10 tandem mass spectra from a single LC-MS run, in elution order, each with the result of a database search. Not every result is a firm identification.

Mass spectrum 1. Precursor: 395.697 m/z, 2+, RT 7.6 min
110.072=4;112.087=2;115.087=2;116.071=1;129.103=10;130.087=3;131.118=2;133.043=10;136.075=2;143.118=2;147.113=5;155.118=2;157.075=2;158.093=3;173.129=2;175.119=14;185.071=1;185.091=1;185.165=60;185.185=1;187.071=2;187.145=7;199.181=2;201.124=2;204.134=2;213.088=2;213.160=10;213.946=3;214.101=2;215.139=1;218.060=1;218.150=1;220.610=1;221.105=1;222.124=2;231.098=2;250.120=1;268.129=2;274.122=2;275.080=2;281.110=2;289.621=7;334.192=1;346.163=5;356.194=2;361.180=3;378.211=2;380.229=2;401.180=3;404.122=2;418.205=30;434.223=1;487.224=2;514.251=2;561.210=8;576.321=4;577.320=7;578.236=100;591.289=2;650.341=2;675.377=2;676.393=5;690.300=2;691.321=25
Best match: VLC(+57.02)GGER (0.99)
Measured neutral mass: 789.379 Da
Annotation: 112.09: immonium R-NH3, 133.04: immonium C(cam), 158.09: y1-NH3, 175.12: y1, 185.17: a2, 187.07: int(GE), 213.16: b2, 218.06: int(C(+57.02)G), 274.12: int(LC(+57.02)), 275.08: int(C(+57.02)GG), 281.11: y5-NH3^2+, 289.62: y5^2+, 346.16: y6^2+, 361.18: y3, 401.18: y4-NH3, 404.12: int(C(+57.02)GGE), 418.21: y4, 561.21: y5-NH3, 578.24: y5, 691.32: y6

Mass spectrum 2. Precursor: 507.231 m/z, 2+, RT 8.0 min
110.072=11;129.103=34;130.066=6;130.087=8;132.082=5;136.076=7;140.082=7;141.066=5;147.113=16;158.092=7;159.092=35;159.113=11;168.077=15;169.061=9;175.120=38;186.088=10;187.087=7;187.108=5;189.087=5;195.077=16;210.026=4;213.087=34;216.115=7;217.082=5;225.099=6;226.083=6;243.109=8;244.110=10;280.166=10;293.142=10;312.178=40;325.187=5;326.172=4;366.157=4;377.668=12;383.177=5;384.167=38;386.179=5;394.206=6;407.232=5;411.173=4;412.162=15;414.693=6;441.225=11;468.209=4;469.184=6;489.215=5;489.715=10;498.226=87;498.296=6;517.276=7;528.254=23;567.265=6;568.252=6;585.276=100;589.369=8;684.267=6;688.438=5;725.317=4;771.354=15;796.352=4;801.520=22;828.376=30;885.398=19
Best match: QGGWGSEHR (0.99)
Measured neutral mass: 1012.447 Da
Annotation: 110.07: immonium H, 158.09: a2, 159.09: immonium W, 168.08: b2-H2O, 169.06: b2-NH3, 175.12: y1, 186.09: b2, 189.09: int(SE-CO), 216.12: int(GW-CO), 217.08: int(SE), 225.10: b3-H2O, 226.08: b3-NH3, 243.11: b3, 244.11: int(GW), 293.14: y5^2+, 312.18: y2, 377.67: y6-NH3^2+, 386.18: y6^2+, 412.16: b4-NH3, 414.69: y7^2+, 441.23: y3, 469.18: b5-NH3, 498.23: prec-H2O^2+, 528.25: y4, 567.27: y5-H2O, 568.25: y5-NH3, 585.28: y5, 771.35: y6, 828.38: y7, 885.40: y8

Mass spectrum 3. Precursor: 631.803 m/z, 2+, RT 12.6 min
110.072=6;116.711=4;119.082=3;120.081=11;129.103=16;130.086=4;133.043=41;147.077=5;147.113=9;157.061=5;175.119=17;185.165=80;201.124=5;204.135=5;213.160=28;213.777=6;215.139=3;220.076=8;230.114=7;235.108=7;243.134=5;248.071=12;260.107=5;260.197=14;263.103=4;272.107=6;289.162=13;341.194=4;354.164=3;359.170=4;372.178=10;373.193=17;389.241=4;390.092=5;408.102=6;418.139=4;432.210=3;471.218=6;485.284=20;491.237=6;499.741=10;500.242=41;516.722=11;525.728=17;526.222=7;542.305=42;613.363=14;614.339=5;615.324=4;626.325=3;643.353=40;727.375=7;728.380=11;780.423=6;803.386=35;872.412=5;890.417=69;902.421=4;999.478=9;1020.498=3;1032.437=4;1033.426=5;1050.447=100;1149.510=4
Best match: LVC(+57.02)SC(+57.02)TGPVNR (0.99)
Measured neutral mass: 1261.591 Da
Annotation: 133.04: immonium C(cam), 175.12: y1, 185.17: a2, 213.16: b2, 220.08: int(C(+57.02)S-CO), 248.07: int(C(+57.02)S), 260.11: int(VC(+57.02)), 289.16: y2, 373.19: b3, 390.09: int(C(+57.02)SC(+57.02)-H2O), 408.10: int(C(+57.02)SC(+57.02)), 485.28: y4, 516.72: y9-H2O^2+, 525.73: y9^2+, 542.31: y5, 626.33: y6-NH3, 643.35: y6, 803.39: y7, 872.41: y8-H2O, 890.42: y8, 1032.44: y9-H2O, 1033.43: y9-NH3, 1050.45: y9, 1149.51: y10

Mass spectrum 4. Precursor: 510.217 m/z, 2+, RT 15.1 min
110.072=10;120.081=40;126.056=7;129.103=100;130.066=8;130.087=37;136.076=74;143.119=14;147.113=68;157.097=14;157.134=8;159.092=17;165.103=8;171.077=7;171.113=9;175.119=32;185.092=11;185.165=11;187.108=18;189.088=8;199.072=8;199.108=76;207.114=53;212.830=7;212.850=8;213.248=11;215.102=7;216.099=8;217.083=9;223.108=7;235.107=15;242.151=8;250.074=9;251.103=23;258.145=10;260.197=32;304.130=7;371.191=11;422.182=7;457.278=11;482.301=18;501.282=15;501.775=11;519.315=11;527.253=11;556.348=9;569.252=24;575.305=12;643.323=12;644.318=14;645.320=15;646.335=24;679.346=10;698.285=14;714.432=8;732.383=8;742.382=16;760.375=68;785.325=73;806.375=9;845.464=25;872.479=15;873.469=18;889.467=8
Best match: AYSEFC(+57.02)SR (0.99)
Measured neutral mass: 1018.419 Da
Annotation: 120.08: immonium F, 136.08: immonium Y, 175.12: y1, 207.11: a2, 235.11: b2, 304.13: b3-H2O, 422.18: y3, 569.25: y4, 698.29: y5, 785.33: y6

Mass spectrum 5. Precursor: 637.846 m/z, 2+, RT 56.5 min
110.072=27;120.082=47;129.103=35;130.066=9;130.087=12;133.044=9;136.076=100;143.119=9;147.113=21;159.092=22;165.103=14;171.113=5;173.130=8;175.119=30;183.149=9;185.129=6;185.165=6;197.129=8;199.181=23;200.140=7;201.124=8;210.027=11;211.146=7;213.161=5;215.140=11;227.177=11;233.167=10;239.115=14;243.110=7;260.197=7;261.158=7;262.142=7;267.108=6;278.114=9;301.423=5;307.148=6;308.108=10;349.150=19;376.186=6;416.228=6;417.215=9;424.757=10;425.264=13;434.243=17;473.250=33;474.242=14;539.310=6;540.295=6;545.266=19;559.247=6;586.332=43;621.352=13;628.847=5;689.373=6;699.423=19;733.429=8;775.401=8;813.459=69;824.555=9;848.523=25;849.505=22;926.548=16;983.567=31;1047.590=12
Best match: AGYGINILGSGPR (0.99)
Measured neutral mass: 1273.677 Da
Annotation: 136.08: immonium Y, 175.12: y1, 278.11: int(GYG), 349.15: b4, 416.23: y4, 473.25: y5, 559.25: b6-NH3, 586.33: y6, 628.85: prec-H2O^2+, 689.37: b7, 699.42: y7, 813.46: y8, 926.55: y9, 983.57: y10

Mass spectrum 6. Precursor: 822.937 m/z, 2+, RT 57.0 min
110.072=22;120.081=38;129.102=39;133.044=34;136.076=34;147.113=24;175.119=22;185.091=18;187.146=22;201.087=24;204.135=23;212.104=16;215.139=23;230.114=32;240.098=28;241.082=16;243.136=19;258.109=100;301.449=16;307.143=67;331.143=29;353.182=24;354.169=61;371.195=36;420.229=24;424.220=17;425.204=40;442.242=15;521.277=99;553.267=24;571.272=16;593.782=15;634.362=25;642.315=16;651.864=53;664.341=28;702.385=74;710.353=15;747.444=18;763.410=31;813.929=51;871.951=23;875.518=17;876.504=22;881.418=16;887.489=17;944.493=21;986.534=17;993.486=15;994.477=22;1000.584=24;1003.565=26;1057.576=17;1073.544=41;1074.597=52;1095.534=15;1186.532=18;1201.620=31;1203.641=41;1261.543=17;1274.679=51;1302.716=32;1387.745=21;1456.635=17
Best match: QEIAEAQQLITIC(+57.02)K (0.99)
Measured neutral mass: 1643.859 Da
Annotation: 129.10: y1-H2O, 133.04: immonium C(cam), 147.11: y1, 187.15: int(IT-CO), 201.09: int(AE), 215.14: int(IT), 230.11: a2, 240.10: b2-H2O, 241.08: b2-NH3, 243.14: int(EI), 258.11: b2, 307.14: y2, 353.18: b3-H2O, 354.17: b3-NH3, 371.20: b3, 420.23: y3, 424.22: b4-H2O, 425.20: b4-NH3, 521.28: y4, 553.27: b5-H2O, 571.27: b5, 634.36: y5, 642.32: b6, 747.44: y6, 813.93: prec-H2O^2+, 986.53: y8-NH3, 993.49: b9-H2O, 994.48: b9-NH3, 1003.57: y8, 1057.58: y9-NH3, 1074.60: y9, 1203.64: y10, 1274.68: y11, 1387.75: y12

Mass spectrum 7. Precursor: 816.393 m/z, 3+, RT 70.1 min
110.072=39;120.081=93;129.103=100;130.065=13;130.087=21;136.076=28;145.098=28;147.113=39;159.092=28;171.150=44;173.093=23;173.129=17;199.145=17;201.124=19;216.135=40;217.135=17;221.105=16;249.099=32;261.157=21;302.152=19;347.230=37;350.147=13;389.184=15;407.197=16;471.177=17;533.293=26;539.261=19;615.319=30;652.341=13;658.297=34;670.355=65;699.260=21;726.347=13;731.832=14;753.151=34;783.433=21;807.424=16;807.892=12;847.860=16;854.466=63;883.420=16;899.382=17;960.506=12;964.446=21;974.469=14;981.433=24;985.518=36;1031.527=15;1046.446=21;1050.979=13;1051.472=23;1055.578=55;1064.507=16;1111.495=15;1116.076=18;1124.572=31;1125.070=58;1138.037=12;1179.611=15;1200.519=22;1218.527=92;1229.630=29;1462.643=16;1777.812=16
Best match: ATFSISHTEEDPFMAIHADSKL (0.99)
Measured neutral mass: 2446.157 Da
Annotation: 110.07: immonium H, 120.08: immonium F, 145.10: a2, 173.09: b2, 173.13: int(SI-CO), 201.12: int(SI), 216.14: int(SK), 302.15: b3-H2O, 347.23: y3, 389.18: b4-H2O, 407.20: b4, 533.29: y5, 615.32: y11^2+, 652.34: y6-H2O, 658.30: b12^2+, 670.36: y6, 726.35: b7-H2O, 731.83: b13^2+, 783.43: y7, 854.47: y8, 964.45: y17^2+, 974.47: b9, 985.52: y9, 1050.98: b19^2+, 1051.47: b19^2+ M+1, 1064.51: y19^2+, 1138.04: y20^2+, 1200.52: b11-H2O, 1218.53: b11, 1229.63: y11, 1462.64: b13, 1777.81: b16

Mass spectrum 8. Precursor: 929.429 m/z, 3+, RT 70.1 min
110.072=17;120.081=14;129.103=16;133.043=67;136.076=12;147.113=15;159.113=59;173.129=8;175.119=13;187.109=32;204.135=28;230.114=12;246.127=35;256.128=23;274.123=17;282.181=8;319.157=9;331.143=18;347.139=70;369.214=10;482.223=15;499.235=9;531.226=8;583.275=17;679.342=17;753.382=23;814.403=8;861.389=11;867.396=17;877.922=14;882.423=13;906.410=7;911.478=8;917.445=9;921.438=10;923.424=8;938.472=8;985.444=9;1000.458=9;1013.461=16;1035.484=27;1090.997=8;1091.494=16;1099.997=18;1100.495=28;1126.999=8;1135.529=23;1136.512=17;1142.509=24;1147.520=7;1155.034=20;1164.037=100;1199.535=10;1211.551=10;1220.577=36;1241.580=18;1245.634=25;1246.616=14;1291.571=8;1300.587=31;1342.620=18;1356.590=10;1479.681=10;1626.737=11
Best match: SVC(+57.02)LGAEAEDKFHTVEMEGLTYDGK (0.99)
Measured neutral mass: 2785.265 Da
Annotation: 110.07: immonium H, 120.08: immonium F, 129.10: y1-H2O, 133.04: immonium C(cam), 136.08: immonium Y, 147.11: y1, 159.11: a2, 187.11: b2, 204.14: y2, 246.13: int(C(+57.02)L-CO), 274.12: int(C(+57.02)L), 319.16: y3, 331.14: int(C(+57.02)LG), 347.14: b3, 482.22: y4, 499.24: b5-H2O, 583.28: y5, 679.34: y6-NH3, 753.38: y7, 867.40: y23^3+, 877.92: y15^2+, 882.42: y8, 923.42: prec-H2O^3+, 1013.46: y9, 1035.48: y18^2+, 1091.00: y19-H2O^2+, 1091.49: y19-NH3^2+, 1100.00: y19^2+, 1100.50: y19^2+ M+1, 1127.00: y20-NH3^2+, 1135.53: y20^2+, 1142.51: y10, 1155.03: y21-H2O^2+, 1164.04: y21^2+, 1211.55: y22-H2O^2+, 1220.58: y22^2+, 1241.58: y11, 1291.57: y23-H2O^2+, 1300.59: y23^2+, 1342.62: y12, 1479.68: y13, 1626.74: y14

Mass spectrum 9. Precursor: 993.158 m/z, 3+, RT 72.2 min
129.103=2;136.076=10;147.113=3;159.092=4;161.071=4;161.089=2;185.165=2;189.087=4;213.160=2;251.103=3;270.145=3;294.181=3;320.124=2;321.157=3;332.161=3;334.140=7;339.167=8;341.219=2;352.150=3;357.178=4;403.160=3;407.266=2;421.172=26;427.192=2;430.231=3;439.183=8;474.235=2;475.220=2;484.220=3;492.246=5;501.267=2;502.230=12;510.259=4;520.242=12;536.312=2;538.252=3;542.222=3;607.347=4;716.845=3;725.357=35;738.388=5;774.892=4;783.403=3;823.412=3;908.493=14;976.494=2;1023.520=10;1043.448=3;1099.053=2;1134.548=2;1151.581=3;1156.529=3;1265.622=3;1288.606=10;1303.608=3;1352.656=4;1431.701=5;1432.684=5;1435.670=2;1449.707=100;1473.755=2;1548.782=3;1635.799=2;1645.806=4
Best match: GLWYDFHTGNSLISSGEEIKLEAPADK (0.60)
Measured neutral mass: 2976.452 Da
Annotation: 129.10: y1-H2O, 136.08: immonium Y, 147.11: y1, 159.09: immonium W, 430.23: y4, 501.27: y5, 1265.62: b23-H2O^2+, 1473.76: y14

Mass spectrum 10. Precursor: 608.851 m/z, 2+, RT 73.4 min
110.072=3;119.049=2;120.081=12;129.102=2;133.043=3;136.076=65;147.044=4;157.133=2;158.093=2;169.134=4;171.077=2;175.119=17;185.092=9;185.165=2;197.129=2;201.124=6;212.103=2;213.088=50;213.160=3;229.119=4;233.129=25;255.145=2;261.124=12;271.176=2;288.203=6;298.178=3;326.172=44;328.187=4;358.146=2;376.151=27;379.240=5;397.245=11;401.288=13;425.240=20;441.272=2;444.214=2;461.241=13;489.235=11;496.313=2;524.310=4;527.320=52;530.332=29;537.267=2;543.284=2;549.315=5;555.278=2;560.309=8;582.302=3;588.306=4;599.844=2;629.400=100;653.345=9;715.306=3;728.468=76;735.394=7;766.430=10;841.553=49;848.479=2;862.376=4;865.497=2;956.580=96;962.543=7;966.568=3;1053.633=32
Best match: YPDLVVELLR (0.99)
Measured neutral mass: 1215.687 Da
Annotation: 136.08: immonium Y, 158.09: y1-NH3, 175.12: y1, 185.09: int(PD-CO), 185.17: int(LV-CO), 201.12: int(DL-CO), 213.09: int(PD), 213.16: int(LV), 229.12: int(DL), 233.13: a2, 261.12: b2, 271.18: y2-NH3, 288.20: y2, 326.17: int(PDL), 328.19: int(DLV), 376.15: b3, 401.29: y3, 425.24: int(PDLV), 441.27: int(LVVE), 461.24: a4, 489.24: b4, 524.31: int(PDLVV), 527.32: y9^2+, 530.33: y4, 560.31: a5, 588.31: b5, 599.84: prec-H2O^2+, 629.40: y5, 728.47: y6, 841.55: y7, 956.58: y8, 1053.63: y9

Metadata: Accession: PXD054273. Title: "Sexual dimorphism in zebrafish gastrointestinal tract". Sample source (organism): Danio rerio. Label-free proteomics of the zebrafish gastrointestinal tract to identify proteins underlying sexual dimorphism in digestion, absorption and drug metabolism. Recorded for this sample: material: gastrointestinal tract. The peptides come from proteins digested with trypsin. Fragmentation by HCD; spectra measured on Q Exactive HF.